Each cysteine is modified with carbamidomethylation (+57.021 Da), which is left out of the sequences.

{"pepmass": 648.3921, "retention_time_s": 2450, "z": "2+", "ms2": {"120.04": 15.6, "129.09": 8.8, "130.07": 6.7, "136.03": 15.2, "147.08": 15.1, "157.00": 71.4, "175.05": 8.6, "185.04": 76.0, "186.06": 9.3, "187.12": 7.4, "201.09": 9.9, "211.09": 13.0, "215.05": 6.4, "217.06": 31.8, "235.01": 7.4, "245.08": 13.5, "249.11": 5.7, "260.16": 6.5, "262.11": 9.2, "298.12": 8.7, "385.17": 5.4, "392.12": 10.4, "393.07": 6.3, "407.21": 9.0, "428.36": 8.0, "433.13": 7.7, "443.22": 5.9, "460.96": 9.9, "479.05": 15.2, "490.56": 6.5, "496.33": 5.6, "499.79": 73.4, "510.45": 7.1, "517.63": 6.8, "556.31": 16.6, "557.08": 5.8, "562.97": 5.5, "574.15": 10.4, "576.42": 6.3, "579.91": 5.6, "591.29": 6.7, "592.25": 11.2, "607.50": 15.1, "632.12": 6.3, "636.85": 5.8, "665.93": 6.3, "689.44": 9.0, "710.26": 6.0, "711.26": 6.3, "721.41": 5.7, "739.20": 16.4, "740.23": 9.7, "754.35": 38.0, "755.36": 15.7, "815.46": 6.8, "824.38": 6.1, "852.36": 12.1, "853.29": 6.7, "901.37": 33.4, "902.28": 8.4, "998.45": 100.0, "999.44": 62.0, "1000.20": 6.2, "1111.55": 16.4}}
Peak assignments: {"y1": 147.08, "y2": 260.16, "y3": 407.21, "y6": 754.35, "y7": 901.37, "y8": 998.45, "y8++": 499.79, "y9": 1111.55, "y9++": 556.31, "b2": 185.04, "b3": 298.12, "b6": 689.44, "y1-H2O": 129.09, "a2": 157.00, "immonium F": 120.04, "y6 13C": 755.36, "y7 13C": 902.28, "y8 13C": 999.44}
Likeliest peptide: AIIPFFSLFLK
Certainty: confident
Also possible: none found
PTMs: none | Precursor error: +0.6 ppm | Cleavages seen: 8 of 10 | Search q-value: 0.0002 | Neutral mass: 1294.770 Da | Residues the ladder does not order: A1-I2, S7-L8

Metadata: Species listed for the study: Drosophila melanogaster and Homo sapiens. The sample: strain: S2. Digested with trypsin. Instrument of acquisition: Orbitrap Fusion. The fragment scans are low resolution (about ±0.5 m/z).